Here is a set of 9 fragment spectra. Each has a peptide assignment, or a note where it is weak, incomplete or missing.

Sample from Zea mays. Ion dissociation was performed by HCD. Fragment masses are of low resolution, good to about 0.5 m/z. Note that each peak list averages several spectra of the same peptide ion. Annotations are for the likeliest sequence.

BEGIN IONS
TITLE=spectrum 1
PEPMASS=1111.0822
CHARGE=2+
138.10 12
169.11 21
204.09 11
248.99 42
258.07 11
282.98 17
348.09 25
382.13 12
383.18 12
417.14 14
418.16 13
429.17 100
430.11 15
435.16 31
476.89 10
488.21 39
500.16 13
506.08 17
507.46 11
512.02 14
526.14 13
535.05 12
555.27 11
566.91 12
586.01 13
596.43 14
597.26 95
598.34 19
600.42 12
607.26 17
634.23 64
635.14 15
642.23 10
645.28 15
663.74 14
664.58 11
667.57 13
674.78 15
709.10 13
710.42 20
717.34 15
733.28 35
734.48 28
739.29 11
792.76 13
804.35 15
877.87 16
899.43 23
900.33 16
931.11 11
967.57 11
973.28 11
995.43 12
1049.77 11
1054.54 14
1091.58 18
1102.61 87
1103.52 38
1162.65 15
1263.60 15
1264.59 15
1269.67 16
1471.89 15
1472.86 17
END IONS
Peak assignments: 429.17 [y4], 500.16 [y5 +A], 597.26 [y6 +P], 710.42 [y7 +L], 967.57 [y10 +SVA], 1054.54 [y11 +S], 1269.67 [y14 +GSA], 1471.89 [y16 +TT], 258.07 [y2-NH3], 248.99 [b2-NH3], 348.09 [b3-NH3], 435.16 [b4-NH3], 506.08 [b5-NH3], 634.23 [b6-NH3], 733.28 [b7-NH3], 430.11 [y4 13C], 598.34 [y6 13C], 635.14 [b6-NH3 13C]
Best candidate: QHVSAQVTTGSASSVALPAPGQK
Confidence in the match: good, 90%
Competing matches: none

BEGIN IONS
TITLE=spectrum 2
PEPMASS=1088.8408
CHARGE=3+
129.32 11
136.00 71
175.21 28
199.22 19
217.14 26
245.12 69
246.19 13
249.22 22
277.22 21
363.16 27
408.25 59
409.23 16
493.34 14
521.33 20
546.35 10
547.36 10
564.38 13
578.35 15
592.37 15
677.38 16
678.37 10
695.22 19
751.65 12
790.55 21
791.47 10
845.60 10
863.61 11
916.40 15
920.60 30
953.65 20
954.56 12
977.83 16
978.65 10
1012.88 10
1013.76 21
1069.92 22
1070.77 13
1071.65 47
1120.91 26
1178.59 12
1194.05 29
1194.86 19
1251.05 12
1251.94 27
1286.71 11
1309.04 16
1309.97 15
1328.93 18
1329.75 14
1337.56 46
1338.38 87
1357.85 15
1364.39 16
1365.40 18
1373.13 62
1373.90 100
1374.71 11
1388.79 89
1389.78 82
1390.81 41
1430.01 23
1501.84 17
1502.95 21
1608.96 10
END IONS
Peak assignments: 175.21 [y1 +R], 578.35 [y5], 677.38 [y6 +V], 790.55 [y7 +I], 953.65 [y8 +Y], 1388.79 [y12], 1501.84 [y13 +L], 751.65 [y13++], 977.83 [y17++], 1069.92 [y19++ +LA], 1194.05 [y21++ +FT], 1251.05 [y22++ +D], 1309.04 [y23++ +D], 1337.56 [y24++ +G], 1373.13 [y25++ +A], 245.12 [b2 +N[Deamidated]E], 408.25 [b3 +Y], 521.33 [b4 +L], 592.37 [b5 +A], 217.14 [a2], 493.34 [a4], 564.38 [a5 or b10++], 863.61 [y15++ or b23+++], 136.00 [imm(Y)], 409.23 [b3 13C], 791.47 [y7 13C], 954.56 [y8 13C], 1389.78 [y12 13C]
Best candidate: N[Deamidated]EYLAGDDFTLADLSHLPNSHYIVNSSDR
Confidence in the match: good, 95%
Competing matches: none

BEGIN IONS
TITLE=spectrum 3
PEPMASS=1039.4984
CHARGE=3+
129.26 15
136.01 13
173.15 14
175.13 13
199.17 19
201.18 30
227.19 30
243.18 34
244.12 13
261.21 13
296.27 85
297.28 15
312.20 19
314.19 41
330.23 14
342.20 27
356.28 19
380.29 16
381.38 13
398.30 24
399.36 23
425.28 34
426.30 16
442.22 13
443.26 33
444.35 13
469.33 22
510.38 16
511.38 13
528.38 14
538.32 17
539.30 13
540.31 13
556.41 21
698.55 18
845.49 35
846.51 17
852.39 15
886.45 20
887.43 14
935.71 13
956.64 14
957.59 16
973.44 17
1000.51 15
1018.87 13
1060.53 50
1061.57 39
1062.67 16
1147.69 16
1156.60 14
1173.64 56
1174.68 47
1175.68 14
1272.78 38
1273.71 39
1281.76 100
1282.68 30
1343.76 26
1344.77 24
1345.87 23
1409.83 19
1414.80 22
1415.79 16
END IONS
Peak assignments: 261.21 [y2 +NK], 398.30 [y3 +H], 469.33 [y4 +A], 845.49 [y7 +FND], 973.44 [y8 +Q], 1060.53 [y9 +S], 1173.64 [y10 +L], 1272.78 [y11 +V], 1343.76 [y12 +A], 1414.80 [y13 +A], 201.18 [b2 +LS], 314.19 [b3 +L], 556.41 [b5 +LE], 129.26 [y1-H2O], 243.18 [y2-H2O], 380.29 [y3-H2O], 1156.60 [y10-NH3], 296.27 [b3-H2O], 538.32 [b5-H2O], 173.15 [a2], 528.38 [a5], 846.51 [y7 13C], 1061.57 [y9 13C], 1174.68 [y10 13C], 1344.77 [y12 13C], 1415.79 [y13 13C]
Best candidate: LSLLEPEDSVNEDNFAAVLSQFNDAHNK
Confidence in the match: firm, 99%
Competing matches: none

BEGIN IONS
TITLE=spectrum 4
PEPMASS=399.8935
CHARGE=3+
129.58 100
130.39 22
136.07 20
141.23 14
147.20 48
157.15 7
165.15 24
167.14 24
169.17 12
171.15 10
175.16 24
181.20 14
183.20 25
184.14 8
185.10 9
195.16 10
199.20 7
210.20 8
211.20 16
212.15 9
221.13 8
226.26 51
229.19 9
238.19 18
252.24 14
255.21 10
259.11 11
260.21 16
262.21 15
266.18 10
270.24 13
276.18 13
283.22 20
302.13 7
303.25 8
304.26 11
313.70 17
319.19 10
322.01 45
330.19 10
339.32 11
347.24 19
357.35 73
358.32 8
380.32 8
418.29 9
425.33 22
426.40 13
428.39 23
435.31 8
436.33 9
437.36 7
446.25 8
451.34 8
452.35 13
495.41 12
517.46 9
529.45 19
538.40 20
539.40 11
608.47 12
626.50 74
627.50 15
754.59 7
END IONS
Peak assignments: 147.20 [y1 +K], 260.21 [y2 +L], 357.35 [y3 +P], 428.39 [y4 +A], 529.45 [y5 +T], 626.50 [y6 +P], 313.70 [y6++], 754.59 [y7 +K], 276.18 [b2 +M[Oxidation]Q], 347.24 [b3 +A], 339.32 [y3-H2O], 259.11 [b2-NH3], 330.19 [b3-NH3], 319.19 [a3], 358.32 [y3 13C], 627.50 [y6 13C]
Best candidate: M[Oxidation]QAPKPTAPLK
Confidence in the match: firm, 99%
Competing matches: none

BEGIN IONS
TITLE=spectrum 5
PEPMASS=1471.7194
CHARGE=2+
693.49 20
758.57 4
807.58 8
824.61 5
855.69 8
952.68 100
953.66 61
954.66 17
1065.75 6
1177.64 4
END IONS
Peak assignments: 758.57 [y7], 855.69 [y8 +P], 952.68 [y9 +P], 1065.75 [y10 +I], 1177.64 [b11], 953.66 [y9 13C]
Best candidate: PADGAM[Oxidation]INYVEGDM[Oxidation]FSFIPPAQTVVLK
Confidence in the match: tentative, 60%
Competing matches: none

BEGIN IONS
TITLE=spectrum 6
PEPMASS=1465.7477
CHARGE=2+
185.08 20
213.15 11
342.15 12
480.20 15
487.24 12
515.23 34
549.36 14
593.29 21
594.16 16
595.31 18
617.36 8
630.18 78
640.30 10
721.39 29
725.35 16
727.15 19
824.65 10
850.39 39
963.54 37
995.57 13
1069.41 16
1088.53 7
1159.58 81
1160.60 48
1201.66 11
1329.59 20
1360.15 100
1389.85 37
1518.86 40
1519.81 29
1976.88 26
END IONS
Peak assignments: 593.29 [y5], 721.39 [y6 +Q], 850.39 [y7 +E], 963.54 [y8 +I], 1159.58 [y10 +PV], 1389.85 [y12 +TE], 1518.86 [y13 +E], 1360.15 [y25++], 213.15 [b2 +LV], 640.30 [b6], 727.15 [b7 +S], 995.57 [b10-NH3], 185.08 [a2], 1160.60 [y10 13C], 1519.81 [y13 13C]
Best candidate: LVPTDNSDLGESALETEPVIEQVFVTK
Confidence in the match: good, 90%
Competing matches: none

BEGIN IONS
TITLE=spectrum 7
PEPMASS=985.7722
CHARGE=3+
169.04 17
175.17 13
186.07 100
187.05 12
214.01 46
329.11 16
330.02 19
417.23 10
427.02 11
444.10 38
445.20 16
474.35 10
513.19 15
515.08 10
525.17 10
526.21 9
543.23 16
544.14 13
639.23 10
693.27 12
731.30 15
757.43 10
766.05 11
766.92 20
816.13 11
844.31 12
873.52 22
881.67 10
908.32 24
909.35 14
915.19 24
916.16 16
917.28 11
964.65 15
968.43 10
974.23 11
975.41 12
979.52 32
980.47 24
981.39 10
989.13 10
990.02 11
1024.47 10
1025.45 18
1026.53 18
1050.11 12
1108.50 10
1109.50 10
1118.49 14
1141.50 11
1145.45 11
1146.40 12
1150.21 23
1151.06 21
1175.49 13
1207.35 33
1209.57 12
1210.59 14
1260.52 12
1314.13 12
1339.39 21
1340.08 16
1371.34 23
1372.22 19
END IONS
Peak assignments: 175.17 [y1 +R], 417.23 [y3 +NQ], 908.32 [y7], 979.52 [y8 +A], 1209.57 [y10 +TE], 1207.35 [y21++], 1314.13 [y23++ +DV], 214.01 [b2 +NV], 329.11 [b3 +D], 444.10 [b4 +D], 543.23 [b5 +V], 731.30 [b13++], 766.92 [b14++ +A], 989.13 [b18++], 1024.47 [b19++ +A], 1141.50 [y20-H2O++], 525.17 [b5-H2O], 639.23 [b6-NH3], 186.07 [a2], 1108.50 [b10 or y9], 445.20 [b4 13C], 909.35 [y7 13C], 980.47 [y8 13C]
Best candidate: NVDDVISLN[Deamidated]HHSEAVDTEASEQM[Oxidation]NQR
Confidence in the match: fair, 80%
Competing matches: NVDDVISLNHHSEAVDTEASEQ[Deamidated]M[Oxidation]NQR, speculative, 15%
The peaks do not settle the modification site.

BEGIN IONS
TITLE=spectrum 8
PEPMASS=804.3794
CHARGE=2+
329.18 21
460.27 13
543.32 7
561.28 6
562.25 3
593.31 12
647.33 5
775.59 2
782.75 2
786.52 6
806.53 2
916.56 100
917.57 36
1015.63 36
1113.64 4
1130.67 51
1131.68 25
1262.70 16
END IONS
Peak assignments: 916.56 [y9], 1015.63 [y10 +V], 1130.67 [y11 +D], 593.31 [b5], 786.52 [y8-NH3], 1113.64 [y11-NH3], 329.18 [b3-H2O], 460.27 [y4 or b4-H2O], 917.57 [y9 13C], 1131.68 [y11 13C]
Best candidate: MSQMDVLTGNAGEVR
Confidence in the match: good, 90%
Competing matches: none

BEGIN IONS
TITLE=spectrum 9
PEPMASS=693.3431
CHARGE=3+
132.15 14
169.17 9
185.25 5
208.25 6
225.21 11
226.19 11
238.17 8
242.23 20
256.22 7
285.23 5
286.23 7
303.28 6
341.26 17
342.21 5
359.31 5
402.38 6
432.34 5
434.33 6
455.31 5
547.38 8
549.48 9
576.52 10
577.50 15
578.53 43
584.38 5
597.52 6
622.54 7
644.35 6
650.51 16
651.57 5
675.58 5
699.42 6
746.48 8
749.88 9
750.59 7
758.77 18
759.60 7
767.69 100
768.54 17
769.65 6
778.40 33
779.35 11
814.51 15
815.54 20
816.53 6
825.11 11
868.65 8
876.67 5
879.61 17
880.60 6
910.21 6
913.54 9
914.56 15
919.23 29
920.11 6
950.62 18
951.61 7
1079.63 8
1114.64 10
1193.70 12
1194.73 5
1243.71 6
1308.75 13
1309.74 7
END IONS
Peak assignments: 303.28 [y2 +RK], 402.38 [y3 +V], 549.48 [y4 +F], 650.51 [y5 +T], 778.40 [y6 +Q], 879.61 [y7 +T], 950.62 [y8 +A], 1079.63 [y9 +E], 1193.70 [y10 +N], 597.52 [y10++], 1308.75 [y11 +D], 767.69 [y13++ +PQ], 825.11 [y14++ +D], 868.65 [y15++ +S], 919.23 [y16++ +T], 242.23 [b2 +LQ], 285.23 [y2-H2O], 286.23 [y2-NH3], 225.21 [b2-NH3], 651.57 [y5 13C], 779.35 [y6 13C], 880.60 [y7 13C], 951.61 [y8 13C], 1194.73 [y10 13C], 1309.74 [y11 13C]
Best candidate: LQTSDPQDNEATQTFVRK
Confidence in the match: firm, 99%
Competing matches: none